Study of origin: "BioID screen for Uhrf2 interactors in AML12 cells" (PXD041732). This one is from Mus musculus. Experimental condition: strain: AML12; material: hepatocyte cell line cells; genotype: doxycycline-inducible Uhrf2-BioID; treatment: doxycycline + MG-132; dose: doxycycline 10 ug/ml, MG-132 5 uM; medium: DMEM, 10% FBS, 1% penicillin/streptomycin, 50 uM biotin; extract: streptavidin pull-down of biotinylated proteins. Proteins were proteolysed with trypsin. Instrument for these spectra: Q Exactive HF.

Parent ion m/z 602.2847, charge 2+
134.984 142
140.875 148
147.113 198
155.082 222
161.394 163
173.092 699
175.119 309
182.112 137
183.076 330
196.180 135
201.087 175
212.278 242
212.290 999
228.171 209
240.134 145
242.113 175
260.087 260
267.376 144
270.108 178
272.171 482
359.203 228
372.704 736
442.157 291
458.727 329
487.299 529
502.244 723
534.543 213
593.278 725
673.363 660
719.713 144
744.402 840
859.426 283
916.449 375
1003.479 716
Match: EASGDAGEKSPR - confident, 99%
Molecular formula: C47H78N16O21
Calculated monoisotopic mass: 1202.5527 Da
Mass error: +1.7 ppm
Taxon: Mus musculus
Order not fixed by the main ion series: E1-A2, G7-E8
Peak identities:
- a(2)+, 173.092
- y(1)+, 175.119
- b(2)-H2O+, 183.076
- b(2)+, 201.087
- internal SGD, 260.087
- b(3)-H2O+, 270.108
- y(2)+, 272.171
- y(3)+, 359.203
- y(7)++, 372.704
- b(5)-H2O+, 442.157
- y(9)++, 458.727
- y(4)+, 487.299
- y(10)++, 502.244
- p-H2O++, 593.278
- y(6)+, 673.363
- y(7)+, 744.402
- y(8)+, 859.426
- y(9)+, 916.449
- y(10)+, 1003.479